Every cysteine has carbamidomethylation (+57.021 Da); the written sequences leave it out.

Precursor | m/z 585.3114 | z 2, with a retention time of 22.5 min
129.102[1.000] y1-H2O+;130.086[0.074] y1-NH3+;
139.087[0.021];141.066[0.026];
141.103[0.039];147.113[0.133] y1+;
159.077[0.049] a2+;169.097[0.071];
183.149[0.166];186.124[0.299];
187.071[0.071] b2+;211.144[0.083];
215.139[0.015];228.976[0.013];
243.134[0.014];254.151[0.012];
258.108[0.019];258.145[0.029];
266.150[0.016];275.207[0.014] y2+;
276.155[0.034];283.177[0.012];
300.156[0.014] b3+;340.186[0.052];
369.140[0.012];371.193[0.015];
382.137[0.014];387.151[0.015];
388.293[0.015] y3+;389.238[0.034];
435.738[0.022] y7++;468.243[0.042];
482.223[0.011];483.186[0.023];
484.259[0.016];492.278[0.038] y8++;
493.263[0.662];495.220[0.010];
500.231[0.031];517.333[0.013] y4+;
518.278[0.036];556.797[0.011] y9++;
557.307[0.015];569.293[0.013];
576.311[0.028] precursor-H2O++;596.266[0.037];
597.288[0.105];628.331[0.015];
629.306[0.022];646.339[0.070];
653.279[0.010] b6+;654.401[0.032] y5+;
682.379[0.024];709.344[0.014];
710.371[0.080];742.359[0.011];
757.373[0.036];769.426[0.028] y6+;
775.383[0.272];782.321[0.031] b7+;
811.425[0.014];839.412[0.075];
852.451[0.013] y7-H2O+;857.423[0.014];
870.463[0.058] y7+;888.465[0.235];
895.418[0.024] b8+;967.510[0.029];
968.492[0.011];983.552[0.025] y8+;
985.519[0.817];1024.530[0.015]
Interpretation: GELTDHELKK (0.90)
Theoretical neutral mass: 1168.6088 Da; Precursor mass error: -0.5 ppm; Intensity explained: 31%; Cleavages seen: 9 of 9; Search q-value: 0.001; Neutral mass: 1168.608 Da; Residues the ladder does not order: none

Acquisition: Sample conditions: organism: Metallosphaera javensis; material: whole cells; treatment: none (host monoculture). enzyme=trypsin. Recorded with HCD fragmentation (instrument: Orbitrap Exploris 480).